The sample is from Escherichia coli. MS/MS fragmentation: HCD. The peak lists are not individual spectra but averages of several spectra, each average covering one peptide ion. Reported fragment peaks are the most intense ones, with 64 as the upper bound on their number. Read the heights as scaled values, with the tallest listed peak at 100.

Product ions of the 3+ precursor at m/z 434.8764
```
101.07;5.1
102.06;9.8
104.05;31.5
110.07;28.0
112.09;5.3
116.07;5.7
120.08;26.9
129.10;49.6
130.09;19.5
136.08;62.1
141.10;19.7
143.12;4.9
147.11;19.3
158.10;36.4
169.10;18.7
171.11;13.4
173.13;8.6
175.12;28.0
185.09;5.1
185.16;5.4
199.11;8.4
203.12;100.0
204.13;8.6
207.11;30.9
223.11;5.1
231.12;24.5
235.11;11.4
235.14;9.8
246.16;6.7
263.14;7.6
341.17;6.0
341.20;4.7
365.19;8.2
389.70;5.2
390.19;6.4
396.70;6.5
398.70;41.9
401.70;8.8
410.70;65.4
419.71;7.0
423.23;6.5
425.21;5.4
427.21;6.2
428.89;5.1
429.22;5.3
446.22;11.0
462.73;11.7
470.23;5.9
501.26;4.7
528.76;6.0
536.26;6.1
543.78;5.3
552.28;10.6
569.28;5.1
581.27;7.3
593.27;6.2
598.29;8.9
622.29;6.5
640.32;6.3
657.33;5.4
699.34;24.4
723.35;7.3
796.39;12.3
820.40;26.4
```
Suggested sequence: MVY[Acetyl]APTQEHGK
Certainty: very high
Molecular formula: C57H87N15O18S
Backbone bonds with an ion: 7 of 10
Protein match: Phosphoenolpyruvate synthase (ppsA, P23538)
Position in protein: 267-277
Organism: Escherichia coli
Order not shown by the fragments: M1-V2, Y3-A4, Q7-E8
Fragment annotation: 101.07 [immonium Q] | 102.06 [immonium E] | 104.05 [immonium M] | 110.07 [immonium H] | 129.10 [y1-H2O] | 130.09 [y1-NH3] | 136.08 [immonium Y] | 141.10 [internal-AP-CO] | 147.11 [y1] | 169.10 [internal-AP] | 171.11 [internal-PT-CO] | 199.11 [internal-PT] | 203.12 [a2] | 204.13 [y2] | 231.12 [b2] | 341.17 [y6-H2O²⁺] | 341.20 [y3] | 389.70 [y7-H2O²⁺] | 398.70 [y7²⁺] | 425.21 [y8-H2O²⁺] | 581.27 [y5-NH3] | 593.27 [internal-PTQEH] | 598.29 [y5] | 699.34 [y6] | 796.39 [y7]